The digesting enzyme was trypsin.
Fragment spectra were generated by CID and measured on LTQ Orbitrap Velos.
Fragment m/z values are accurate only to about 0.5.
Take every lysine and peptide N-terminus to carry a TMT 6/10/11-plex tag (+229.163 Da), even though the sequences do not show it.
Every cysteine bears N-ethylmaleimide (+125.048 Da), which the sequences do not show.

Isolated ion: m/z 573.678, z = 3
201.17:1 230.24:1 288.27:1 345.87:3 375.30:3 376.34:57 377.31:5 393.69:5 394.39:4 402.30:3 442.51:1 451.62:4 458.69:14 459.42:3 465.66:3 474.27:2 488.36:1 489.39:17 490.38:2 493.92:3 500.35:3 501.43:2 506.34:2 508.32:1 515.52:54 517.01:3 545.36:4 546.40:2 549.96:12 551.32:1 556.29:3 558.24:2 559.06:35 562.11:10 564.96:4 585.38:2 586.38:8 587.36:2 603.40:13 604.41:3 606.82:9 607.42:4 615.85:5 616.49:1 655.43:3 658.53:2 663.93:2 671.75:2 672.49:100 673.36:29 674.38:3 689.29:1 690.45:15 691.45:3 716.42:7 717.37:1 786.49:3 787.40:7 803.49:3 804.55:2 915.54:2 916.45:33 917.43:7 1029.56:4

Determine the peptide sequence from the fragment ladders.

The precursor at m/z 573.678 with charge 3+ has a neutral mass of 1718.012 Da.

Here is the y series, read from the C-terminus and starting from water plus a proton (19.018):
y1 376.34: +357.32 = K(+229.16)
y2 489.39: +113.05 = L/I
y3 603.40: +114.01 = N
y4 690.45: +87.05 = S
y5 803.49: +113.04 = L/I
Intact peptide (MH+) less the final y ion: 915.53 = a gap (residues unknown)

b ladder from the N-terminus, baseline proton = 1.007:
b(n) 716.42: +715.41 = a gap that could be E + K(+229.16), after taking off the terminal +229.16
b(n) 787.40: +70.98 = A
b(n) 916.45: +129.05 = E
b(n) 1029.56: +113.11 = L/I

The steps fix [715.41 Da]AELSNLK, where a mass stands for residues that they leave open. Any L could be I.

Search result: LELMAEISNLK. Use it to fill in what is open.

(+229.16)-LELM accounts for the 715.41 gap (calc. 715.414).
Peptide mass: 1718.005 Da (calculated).

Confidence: 99%
Matched peaks: 376.34 = y_1, 377.31 = y_1 13C, 402.30 = y_5²⁺, 458.69 = b_6²⁺, 489.39 = y_2, 490.38 = y_2 13C, 515.52 = b_7²⁺, 549.96 = b_8-H2O²⁺, 559.06 = b_8²⁺, 586.38 = y_3-NH3, 587.36 = y_3-NH3 13C, 603.40 = y_3, 604.41 = y_3 13C, 606.82 = b_9-H2O²⁺, 672.49 = b_10²⁺, 690.45 = y_4, 691.45 = y_4 13C, 716.42 = b_4, 717.37 = b_4 13C, 786.49 = y_5-NH3, 787.40 = b_5, 803.49 = y_5, 916.45 = b_6, 917.43 = b_6 13C, 1029.56 = b_7